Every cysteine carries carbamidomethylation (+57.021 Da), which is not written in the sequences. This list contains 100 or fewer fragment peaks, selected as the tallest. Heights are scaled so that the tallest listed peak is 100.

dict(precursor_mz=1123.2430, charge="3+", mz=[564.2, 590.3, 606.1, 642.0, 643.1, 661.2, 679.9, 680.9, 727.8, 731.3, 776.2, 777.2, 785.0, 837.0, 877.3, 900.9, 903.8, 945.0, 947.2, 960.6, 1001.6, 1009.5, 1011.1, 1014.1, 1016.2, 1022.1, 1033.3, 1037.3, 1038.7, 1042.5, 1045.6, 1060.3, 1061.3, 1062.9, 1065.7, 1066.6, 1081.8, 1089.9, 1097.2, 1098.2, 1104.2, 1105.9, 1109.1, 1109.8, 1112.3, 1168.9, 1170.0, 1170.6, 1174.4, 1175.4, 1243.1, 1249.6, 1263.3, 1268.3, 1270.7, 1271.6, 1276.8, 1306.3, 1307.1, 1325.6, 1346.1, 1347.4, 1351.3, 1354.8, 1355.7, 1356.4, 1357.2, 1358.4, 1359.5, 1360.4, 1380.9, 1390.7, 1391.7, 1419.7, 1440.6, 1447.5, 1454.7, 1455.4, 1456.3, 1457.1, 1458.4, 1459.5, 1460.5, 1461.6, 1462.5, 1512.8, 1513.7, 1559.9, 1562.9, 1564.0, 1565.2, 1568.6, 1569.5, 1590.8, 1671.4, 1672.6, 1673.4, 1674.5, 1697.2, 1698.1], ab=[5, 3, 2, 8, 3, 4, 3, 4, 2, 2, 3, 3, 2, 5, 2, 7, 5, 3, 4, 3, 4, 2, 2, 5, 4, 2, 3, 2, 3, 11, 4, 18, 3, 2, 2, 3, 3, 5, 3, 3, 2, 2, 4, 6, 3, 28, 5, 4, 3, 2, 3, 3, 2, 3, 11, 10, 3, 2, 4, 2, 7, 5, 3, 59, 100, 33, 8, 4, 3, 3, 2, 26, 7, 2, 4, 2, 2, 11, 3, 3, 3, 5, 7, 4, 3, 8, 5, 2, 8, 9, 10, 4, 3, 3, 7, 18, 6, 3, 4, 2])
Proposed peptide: TAATDEAPAGFTPPQLKPDTPSPIFGGSTGGLLR
ID confidence: highly likely, 85%
Alternatives: nothing close
Chemical formula: C150H235N39O49 | Monoisotopic mass: 3366.7096 Da | Precursor error: -0.7 ppm | Backbone bonds with an ion: 5 of 33 | From protein: Photosystem I reaction center subunit II, chloroplastic (KP509_14G082100, A0A8T2TBF8) | Taxon: Ceratopteris richardii | Observed mass: 3366.707 Da | Cleavage: one end was not made by the enzyme | Order not shown by the fragments: T1-A3, T4-E6, P8-A9, G10-F11, T12-R34
Fragment matches: y31(3+) 1042.5, y23(2+) 1168.9, y25(2+) 1270.7, y27(2+) 1354.8, y28(2+) 1390.7

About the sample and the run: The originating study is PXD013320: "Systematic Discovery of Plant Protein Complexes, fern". The sample comes from Ceratopteris richardii. Sample conditions: run type: fraction series; material: frond extract; extract: native extract, size exclusion chromatography. Protease: trypsin. Instrument = Orbitrap Fusion. MS2 resolution: low (0.5 m/z tolerance).